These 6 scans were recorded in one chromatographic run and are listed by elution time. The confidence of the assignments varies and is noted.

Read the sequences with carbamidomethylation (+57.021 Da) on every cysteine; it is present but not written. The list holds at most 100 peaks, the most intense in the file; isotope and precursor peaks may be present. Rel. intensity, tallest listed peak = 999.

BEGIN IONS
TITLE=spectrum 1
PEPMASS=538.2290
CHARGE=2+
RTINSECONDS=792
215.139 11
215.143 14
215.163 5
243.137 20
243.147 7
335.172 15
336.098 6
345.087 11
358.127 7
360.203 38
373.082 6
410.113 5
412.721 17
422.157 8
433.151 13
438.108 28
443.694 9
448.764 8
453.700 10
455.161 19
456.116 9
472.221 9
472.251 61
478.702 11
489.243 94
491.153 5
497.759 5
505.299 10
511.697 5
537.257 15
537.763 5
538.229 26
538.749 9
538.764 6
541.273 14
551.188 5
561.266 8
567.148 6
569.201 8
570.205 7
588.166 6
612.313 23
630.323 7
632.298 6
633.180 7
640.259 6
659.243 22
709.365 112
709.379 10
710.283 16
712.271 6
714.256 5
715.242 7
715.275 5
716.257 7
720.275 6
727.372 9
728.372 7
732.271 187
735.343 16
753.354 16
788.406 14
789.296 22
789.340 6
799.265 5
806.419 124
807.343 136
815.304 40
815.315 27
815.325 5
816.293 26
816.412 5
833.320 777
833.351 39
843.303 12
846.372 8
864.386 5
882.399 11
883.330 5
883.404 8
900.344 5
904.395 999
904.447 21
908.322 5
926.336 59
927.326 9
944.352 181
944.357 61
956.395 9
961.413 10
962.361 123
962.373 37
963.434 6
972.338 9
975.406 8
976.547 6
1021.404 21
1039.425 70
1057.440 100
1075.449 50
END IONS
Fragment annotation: y3 +NAR 360.203 | y4 +E 489.243 | y5 +Y[+79.9663] 732.271 | y6 +T 833.320 | y7 +E 962.361 | b2 +LE 243.137 | b5 +TY[+79.9663]E 716.257 | y4-NH3 472.221 | y5-H2O 714.256 | y5-NH3 715.242 | y5-NH3(2+) 358.127 | y6-H2O 815.304 | y6-NH3 816.293 | y7-H2O 944.352 | b4-H2O 569.201 | b7-H2O 883.330 | a2 215.139 | prec(2+) 538.229 | prec 1075.449 | TY[+79.9663] internal 345.087 | Y[+79.9663]E internal 373.082
Putative peptide: LETY[+79.9663]ENAR - 99%

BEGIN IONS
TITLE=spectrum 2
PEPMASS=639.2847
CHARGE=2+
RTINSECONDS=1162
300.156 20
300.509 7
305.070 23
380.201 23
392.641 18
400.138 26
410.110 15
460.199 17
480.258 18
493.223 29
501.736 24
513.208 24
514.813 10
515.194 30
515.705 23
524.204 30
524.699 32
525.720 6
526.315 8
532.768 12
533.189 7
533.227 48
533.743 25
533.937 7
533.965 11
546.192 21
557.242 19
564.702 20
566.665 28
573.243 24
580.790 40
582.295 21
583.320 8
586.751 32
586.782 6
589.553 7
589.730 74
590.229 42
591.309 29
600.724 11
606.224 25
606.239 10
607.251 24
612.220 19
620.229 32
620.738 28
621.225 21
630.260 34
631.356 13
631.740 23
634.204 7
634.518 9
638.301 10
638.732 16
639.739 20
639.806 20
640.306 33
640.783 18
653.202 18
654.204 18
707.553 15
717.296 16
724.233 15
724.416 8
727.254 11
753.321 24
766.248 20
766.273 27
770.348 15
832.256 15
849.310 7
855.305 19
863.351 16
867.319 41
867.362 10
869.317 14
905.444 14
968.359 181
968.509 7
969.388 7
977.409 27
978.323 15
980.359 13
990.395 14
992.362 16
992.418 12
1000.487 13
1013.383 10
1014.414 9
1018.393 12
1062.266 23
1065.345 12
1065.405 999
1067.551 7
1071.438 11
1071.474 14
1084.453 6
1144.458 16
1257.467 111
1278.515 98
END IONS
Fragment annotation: y4 606.224 | y5 +C 766.248 | y6 +T 867.319 | y7 +T 968.359 | y8 +P 1065.405 | y6-H2O 849.310 | y8-H2O(2+) 524.204 | y8-NH3(2+) 524.699 | PTT internal 300.156
Putative peptide: VIPTTCTY[+79.9663]SR - 98%

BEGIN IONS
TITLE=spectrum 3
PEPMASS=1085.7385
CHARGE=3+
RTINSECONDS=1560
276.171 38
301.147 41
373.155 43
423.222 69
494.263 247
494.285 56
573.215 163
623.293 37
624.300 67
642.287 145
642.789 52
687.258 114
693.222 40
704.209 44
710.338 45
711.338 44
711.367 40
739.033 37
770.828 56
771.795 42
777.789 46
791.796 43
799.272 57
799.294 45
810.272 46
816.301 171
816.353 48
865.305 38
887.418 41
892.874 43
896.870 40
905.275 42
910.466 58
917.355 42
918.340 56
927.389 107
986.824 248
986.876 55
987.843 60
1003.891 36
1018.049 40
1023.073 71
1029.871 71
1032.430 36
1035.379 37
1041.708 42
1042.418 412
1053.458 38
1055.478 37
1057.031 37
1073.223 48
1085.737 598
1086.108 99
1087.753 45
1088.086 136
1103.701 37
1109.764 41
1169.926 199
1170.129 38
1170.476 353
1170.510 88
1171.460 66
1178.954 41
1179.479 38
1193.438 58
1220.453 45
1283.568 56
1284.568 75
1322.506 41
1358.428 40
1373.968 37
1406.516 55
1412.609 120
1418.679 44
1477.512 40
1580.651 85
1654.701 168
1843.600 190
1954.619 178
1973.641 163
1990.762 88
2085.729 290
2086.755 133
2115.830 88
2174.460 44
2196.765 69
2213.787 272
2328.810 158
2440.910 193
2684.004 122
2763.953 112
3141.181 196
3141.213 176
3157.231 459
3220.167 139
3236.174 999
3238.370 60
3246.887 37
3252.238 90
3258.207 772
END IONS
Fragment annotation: y3 +FEK 423.222 | y4 +A 494.263 | y5 +E 623.293 | y6 +S 710.338 | y8 +GC 927.389 | y9 +D 1042.418 | y10 +Q 1170.476 | y11 +L 1283.568 | y11(2+) 642.287 | y12 +E 1412.609 | y13(2+) +Q 770.828 | y14 +N 1654.701 | y20(2+) 1169.926 | y21(2+) +T 1220.453 | y24(2+) +ENE 1406.516 | b5 573.215 | b6 +N 687.258 | b7 +E 816.301 | b8 +T 917.355 | b12 1358.428 | b16 1843.600 | b18 +EL 2085.729 | b19 +Q 2213.787 | b20 +D 2328.810 | y21-H3PO4(2+) 1171.460 | b7-NH3 799.272 | b17-H2O 1954.619 | b19-H3PO4 2115.830 | b19-NH3 2196.765 | prec(3+) 1085.737 | y11(2+) isotope 642.789 | y11 isotope 1284.568
Putative peptide: EGQEENETCS[+79.9663]GGNENQELQDGCSEAFEK - 98%

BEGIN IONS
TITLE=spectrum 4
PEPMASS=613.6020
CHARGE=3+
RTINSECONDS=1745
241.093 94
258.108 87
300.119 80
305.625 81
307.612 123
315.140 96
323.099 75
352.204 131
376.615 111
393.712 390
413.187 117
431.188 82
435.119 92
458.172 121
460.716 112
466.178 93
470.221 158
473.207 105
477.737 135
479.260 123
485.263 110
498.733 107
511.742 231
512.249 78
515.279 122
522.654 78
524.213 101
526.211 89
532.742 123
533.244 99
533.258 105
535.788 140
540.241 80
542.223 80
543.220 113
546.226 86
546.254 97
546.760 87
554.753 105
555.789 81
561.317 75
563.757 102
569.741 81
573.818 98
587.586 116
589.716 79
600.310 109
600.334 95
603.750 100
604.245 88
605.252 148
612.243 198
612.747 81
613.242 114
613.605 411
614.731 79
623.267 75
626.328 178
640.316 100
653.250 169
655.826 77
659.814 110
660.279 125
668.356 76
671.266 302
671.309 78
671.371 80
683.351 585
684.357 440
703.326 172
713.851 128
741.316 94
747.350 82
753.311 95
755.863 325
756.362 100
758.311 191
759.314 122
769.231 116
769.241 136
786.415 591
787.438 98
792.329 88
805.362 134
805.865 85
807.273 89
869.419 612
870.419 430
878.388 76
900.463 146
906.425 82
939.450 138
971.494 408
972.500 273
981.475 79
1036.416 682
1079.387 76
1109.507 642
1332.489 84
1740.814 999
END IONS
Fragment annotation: y6 786.415 | y6(2+) 393.712 | y7 +N 900.463 | y8 +A 971.494 | y9(2+) +V 535.788 | y10(2+) +E 600.310 | b6 769.241 | y8-NH3(2+) 477.737 | y11-NH3(2+) 655.826 | y13-H3PO4(2+) 755.863 | b3-H3PO4 300.119 | b5-H3PO4 542.223 | b6-H3PO4 671.266 | b13-H3PO4(2+) 741.316 | prec(3+) 613.605 | PEHYI internal 640.316 | y13-H3PO4(2+) isotope 756.362 | y8 isotope 972.500
Putative peptide: TES[+79.9663]NQEVANPEHYIK - 85%; or T[+79.9663]ESNQEVANPEHYIK - 10%

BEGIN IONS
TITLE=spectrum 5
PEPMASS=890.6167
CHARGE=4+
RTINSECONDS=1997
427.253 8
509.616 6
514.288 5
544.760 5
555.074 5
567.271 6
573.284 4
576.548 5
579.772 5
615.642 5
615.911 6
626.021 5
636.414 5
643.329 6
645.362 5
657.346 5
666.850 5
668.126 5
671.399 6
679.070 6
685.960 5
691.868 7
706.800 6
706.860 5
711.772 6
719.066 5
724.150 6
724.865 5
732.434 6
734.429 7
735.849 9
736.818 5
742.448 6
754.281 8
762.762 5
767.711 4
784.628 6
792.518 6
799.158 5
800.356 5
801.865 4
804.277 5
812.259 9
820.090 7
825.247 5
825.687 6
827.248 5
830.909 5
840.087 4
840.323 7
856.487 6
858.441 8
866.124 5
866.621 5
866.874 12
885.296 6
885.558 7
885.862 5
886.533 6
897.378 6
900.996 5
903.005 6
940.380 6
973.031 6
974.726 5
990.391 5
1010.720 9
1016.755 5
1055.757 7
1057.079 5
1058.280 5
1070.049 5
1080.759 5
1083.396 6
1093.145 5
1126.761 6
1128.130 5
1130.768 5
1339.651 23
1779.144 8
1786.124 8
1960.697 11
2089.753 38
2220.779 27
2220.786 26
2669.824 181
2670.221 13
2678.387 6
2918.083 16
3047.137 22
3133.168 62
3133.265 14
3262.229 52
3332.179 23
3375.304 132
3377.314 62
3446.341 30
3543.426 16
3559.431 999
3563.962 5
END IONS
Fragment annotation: y17 1960.697 | y18 +E 2089.753 | y19 +M 2220.786 | y25(3+) 973.031 | y27 +SE 3133.168 | y28 +E 3262.229 | y29 +L 3375.304 | y30 +A 3446.341 | b4 427.253 | b5 +S 514.288 | b6 +E 643.329 | b12 1339.651 | b13(2+) +M 735.849 | prec-H3PO4(4+) 866.124 | prec 3559.431
Putative peptide: IALESEGRPEEQMESDNCSGGDDDWTHLS[+79.9663]SK - 15%; or IALESEGRPEEQMESDNCSGGDDDWTHLSS[+79.9663]K - 15%; or IALESEGRPEEQMESDNCS[+79.9663]GGDDDWTHLSSK - 10%; or IALESEGRPEEQMES[+79.9663]DNCSGGDDDWTHLSSK - 10%; or something unlisted - 50%

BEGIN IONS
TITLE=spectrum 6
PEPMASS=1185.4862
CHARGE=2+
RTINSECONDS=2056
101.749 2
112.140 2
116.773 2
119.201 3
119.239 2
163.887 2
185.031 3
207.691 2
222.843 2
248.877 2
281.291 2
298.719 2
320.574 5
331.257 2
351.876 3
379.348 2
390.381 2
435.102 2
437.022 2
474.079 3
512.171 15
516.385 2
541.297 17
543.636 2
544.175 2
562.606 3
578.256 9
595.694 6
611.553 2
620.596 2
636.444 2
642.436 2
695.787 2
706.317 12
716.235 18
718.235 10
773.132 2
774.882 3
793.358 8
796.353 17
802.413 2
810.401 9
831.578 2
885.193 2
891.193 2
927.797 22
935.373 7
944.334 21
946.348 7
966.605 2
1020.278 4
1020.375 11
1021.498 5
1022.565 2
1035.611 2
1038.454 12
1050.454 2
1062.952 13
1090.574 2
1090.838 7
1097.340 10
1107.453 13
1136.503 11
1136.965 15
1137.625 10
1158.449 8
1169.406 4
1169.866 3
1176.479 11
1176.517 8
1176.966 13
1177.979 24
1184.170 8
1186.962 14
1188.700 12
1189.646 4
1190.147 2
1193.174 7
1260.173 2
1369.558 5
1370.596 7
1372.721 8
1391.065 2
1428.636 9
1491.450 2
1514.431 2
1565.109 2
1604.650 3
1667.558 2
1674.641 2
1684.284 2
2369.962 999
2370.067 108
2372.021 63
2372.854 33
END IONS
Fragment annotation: y5 578.256 | y6 +Q 706.317 | y7 +S 793.358 | b7 716.235 | b9 +DL 944.334 | b12-H2O 1169.406 | prec-H3PO4(2+) 1136.503 | prec-H2O(2+) 1176.479 | prec-NH3(2+) 1176.966 | prec 2369.962
Putative peptide: TGGAY[+79.9663]GEDLGADYNLSQVCDGK - 50%; or something unlisted - 50%

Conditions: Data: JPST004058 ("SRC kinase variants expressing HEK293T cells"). The sample originates from Homo sapiens. Conditions of this sample: strain: HEK293T; material: cell lysate; extract: TiO2 phosphopeptide enrichment. The proteins had been digested by trypsin.